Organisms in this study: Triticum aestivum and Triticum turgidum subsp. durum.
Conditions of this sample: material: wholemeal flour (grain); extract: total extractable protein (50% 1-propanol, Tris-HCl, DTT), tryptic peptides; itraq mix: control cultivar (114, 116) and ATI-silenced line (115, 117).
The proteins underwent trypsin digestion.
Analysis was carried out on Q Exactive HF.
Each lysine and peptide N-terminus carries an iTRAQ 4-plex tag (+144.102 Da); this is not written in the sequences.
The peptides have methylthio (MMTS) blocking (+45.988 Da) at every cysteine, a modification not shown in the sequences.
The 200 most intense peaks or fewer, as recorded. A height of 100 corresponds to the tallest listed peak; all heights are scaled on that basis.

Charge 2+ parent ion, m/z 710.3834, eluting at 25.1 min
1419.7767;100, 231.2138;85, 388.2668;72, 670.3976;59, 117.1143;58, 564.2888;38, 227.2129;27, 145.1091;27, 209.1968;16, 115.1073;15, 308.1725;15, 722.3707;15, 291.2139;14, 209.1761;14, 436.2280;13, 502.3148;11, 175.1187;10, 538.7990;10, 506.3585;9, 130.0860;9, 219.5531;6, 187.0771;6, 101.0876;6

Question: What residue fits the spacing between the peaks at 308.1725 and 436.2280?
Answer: The gap amounts to 128.0555; the matching residue is glutamine (Q) at residue mass 128.0586.

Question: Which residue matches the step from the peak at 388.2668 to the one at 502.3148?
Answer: Difference 114.0480, in line with asparagine (N) (residue mass 114.0429).

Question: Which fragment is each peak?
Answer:
291.2139: y1
388.2668: y2
502.3148: y3
670.3976: y5
308.1725: b1
436.2280: b2
564.2888: b3
145.1091: cleaved tag
115.1073: tag reporter
117.1143: tag reporter

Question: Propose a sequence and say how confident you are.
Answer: YQQWPANPK
Estimated confidence: 99%

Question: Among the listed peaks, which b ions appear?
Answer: b1, b2 and b3.

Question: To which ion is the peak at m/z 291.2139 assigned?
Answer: m/z 291.2139 is y1: the last residue (K), charge 1+.